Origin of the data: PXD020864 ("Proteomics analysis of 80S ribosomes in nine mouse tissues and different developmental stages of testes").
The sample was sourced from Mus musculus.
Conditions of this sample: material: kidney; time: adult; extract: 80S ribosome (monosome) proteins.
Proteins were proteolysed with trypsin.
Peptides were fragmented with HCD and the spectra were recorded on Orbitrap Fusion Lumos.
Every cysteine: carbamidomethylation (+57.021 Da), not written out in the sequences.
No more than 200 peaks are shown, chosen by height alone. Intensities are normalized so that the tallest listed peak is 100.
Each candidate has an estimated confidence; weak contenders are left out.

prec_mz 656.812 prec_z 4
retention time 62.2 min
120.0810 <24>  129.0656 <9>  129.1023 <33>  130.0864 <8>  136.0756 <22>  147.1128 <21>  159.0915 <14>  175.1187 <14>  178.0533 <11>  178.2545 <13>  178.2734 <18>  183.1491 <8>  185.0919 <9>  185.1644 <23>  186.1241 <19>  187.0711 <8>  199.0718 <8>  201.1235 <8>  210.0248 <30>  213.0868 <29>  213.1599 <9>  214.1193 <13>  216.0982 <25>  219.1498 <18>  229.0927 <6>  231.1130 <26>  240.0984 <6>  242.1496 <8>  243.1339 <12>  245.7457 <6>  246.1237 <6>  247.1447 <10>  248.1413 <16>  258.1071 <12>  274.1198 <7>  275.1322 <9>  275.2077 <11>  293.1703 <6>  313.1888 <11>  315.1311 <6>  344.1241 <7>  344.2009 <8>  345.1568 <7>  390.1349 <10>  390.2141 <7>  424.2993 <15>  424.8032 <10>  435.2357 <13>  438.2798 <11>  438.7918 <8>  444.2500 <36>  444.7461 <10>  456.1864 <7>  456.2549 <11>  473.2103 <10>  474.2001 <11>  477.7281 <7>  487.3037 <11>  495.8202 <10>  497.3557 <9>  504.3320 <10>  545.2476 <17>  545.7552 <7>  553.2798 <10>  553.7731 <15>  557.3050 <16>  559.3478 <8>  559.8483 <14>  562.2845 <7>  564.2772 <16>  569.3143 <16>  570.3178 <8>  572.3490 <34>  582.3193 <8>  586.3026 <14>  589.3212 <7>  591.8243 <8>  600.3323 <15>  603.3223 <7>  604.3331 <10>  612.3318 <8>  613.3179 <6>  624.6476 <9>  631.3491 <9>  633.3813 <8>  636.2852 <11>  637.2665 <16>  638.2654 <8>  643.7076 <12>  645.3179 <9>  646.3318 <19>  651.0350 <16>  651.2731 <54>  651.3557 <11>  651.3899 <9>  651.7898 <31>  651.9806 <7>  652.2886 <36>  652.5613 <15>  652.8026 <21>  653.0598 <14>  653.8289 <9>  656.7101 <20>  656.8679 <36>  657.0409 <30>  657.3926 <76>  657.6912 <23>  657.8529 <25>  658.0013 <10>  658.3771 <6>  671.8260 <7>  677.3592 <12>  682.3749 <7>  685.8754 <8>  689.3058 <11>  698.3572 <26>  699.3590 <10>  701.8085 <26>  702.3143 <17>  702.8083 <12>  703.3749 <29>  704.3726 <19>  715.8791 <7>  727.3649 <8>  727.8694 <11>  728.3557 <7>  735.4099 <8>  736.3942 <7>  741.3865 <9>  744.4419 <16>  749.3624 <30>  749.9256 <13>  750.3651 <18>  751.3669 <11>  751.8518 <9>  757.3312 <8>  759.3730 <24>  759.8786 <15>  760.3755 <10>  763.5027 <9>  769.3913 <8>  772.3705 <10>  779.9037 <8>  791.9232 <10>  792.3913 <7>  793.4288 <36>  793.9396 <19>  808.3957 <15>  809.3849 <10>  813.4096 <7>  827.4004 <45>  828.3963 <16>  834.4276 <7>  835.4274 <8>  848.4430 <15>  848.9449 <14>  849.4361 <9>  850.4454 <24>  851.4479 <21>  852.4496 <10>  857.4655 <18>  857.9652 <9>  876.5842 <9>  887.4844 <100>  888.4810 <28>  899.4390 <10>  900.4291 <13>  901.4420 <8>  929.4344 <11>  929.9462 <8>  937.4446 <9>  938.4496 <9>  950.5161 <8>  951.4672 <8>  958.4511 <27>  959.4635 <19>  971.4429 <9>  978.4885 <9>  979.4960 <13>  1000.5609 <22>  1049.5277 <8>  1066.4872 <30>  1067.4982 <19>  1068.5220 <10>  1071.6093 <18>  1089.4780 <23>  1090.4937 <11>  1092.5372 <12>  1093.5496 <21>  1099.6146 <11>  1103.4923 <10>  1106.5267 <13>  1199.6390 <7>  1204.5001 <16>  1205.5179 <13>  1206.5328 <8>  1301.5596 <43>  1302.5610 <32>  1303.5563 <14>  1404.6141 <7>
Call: QFSQYIKNNVTPDMMEEMYKK, 0.99
Modified residues: none
Elemental formula: C115H178N28O36S3
From protein: Large ribosomal subunit protein uL18 (Rpl5, P47962)
Neutral mass: 2623.219 Da
Order taken from the database: Q1-I6, K7-N9
Assignments: imm(F) at 120.0810, y1-H2O at 129.1023, y1-NH3 at 130.0864, imm(Y) at 136.0756, y1 at 147.1128, a2 at 248.1413, y2 at 275.2077, b3-H2O at 345.1568, int(MEE) at 390.1349, y3 at 438.2798, int(KNNV) at 456.2549, b4-H2O at 473.2103, b4-NH3 at 474.2001, y8²⁺ at 545.2476, b9-H2O²⁺ at 553.2798, b9-NH3²⁺ at 553.7731, b9²⁺ at 562.2845, y4 at 569.3143, y4 M+1 at 570.3178, b5-H2O at 636.2852, b5-NH3 at 637.2665, b5-NH3 M+1 at 638.2654, y10²⁺ at 651.2731, p-NH3⁴⁺ at 652.5613, b11-NH3²⁺ at 653.8289, y5 at 698.3572, y5 M+1 at 699.3590, y11²⁺ at 701.8085, y11²⁺ M+1 at 702.3143, b6-H2O at 749.3624, b6-H2O M+1 at 750.3651, b6-H2O M+2 at 751.3669, b13-H2O²⁺ at 759.3730, b13-H2O²⁺ M+1 at 759.8786, b13-H2O²⁺ M+2 at 760.3755, y6-H2O at 809.3849, y6 at 827.4004, y6 M+1 at 828.3963, b15²⁺ at 899.4390, y15²⁺ at 929.4344, y7 at 958.4511, y8 at 1089.4780, b9-NH3 at 1106.5267, y9 at 1204.5001, y10 at 1301.5596, y10 M+1 at 1302.5610, y10 M+2 at 1303.5563